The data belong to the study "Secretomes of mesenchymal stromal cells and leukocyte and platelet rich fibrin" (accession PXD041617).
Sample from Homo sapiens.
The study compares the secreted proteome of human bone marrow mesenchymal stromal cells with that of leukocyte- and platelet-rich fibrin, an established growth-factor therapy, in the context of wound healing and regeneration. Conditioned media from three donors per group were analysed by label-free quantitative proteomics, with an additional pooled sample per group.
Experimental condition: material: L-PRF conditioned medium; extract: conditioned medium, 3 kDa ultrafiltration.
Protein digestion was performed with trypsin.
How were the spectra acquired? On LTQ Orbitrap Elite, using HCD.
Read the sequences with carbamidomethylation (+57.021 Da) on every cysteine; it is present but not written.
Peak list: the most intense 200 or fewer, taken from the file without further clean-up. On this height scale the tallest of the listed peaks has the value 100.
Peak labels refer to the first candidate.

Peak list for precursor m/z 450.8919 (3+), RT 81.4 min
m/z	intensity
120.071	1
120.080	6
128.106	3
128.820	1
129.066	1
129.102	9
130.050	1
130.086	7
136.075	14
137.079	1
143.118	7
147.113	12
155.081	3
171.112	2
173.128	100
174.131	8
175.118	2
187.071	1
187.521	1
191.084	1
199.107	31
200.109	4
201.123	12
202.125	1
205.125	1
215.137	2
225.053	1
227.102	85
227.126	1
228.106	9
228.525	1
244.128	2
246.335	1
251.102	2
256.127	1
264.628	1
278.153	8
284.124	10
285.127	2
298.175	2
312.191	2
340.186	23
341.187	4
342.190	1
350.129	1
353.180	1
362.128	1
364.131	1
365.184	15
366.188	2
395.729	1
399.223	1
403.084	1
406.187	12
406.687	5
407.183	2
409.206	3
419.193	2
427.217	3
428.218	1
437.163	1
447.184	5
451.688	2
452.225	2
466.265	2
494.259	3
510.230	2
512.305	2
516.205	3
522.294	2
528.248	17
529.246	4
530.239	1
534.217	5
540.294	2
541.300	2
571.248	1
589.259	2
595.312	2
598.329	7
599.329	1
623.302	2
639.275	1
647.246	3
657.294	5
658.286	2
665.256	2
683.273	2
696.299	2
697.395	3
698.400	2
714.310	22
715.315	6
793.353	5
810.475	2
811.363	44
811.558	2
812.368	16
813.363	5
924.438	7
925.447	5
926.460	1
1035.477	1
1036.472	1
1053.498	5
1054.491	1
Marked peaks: y1 at 147.113, y2 at 278.153, y3 at 365.184, y4 at 528.248, y4^2 at 264.628, y5 at 657.294, y6 at 714.310, y7 at 811.363, y7^2 at 406.187, y8 at 924.438, y9 at 1053.498, b2 at 201.123, b3 at 298.175, b4 at 427.217, b5 at 540.294, y1-H2O at 129.102, y1-NH3 at 130.086, y4-H2O at 510.230, y5-H2O at 639.275, y6-H2O at 696.299, y7-H2O at 793.353, y9-H2O at 1035.477, y9-NH3 at 1036.472, y11-H2O^2 at 623.302, b4-H2O at 409.206, b5-H2O at 522.294, a2 at 173.128, a4 at 399.223, a5 at 512.305, internal-PG at 155.081, internal-GE at 187.071, internal-PE-CO at 199.107, internal-PE at 227.102, internal-YS at 251.102, internal-PGE at 284.124, internal-LPE at 340.186, internal-GEYS at 437.163, internal-PGEY at 447.184, internal-PELPG at 494.259, internal-PGEYS at 534.217, internal-PGEYSM at 665.256, immonium Y at 136.075, immonium Y iso1 at 137.079, a2 iso1 at 174.131, internal-PE-CO iso1 at 200.109, b2 iso1 at 202.125, internal-PE iso1 at 228.106, internal-PGE iso1 at 285.127, internal-LPE iso1 at 341.187, internal-LPE iso2 at 342.190, y3 iso1 at 366.188, y7^2 iso1 at 406.687, b4 iso1 at 428.218, y4 iso1 at 529.246, y6 iso1 at 715.315, y7 iso1 at 812.368, y8 iso1 at 925.447
Likeliest peptide: SLPELPGEYSMK
Confidence: near certain, 99%
Elemental formula: C60H95N13O20S
Calculated monoisotopic mass: 1349.6537 Da
Precursor mass error: +0.1 ppm
Share of listed intensity explained: 85%
Precursor neutral mass: 1349.654 Da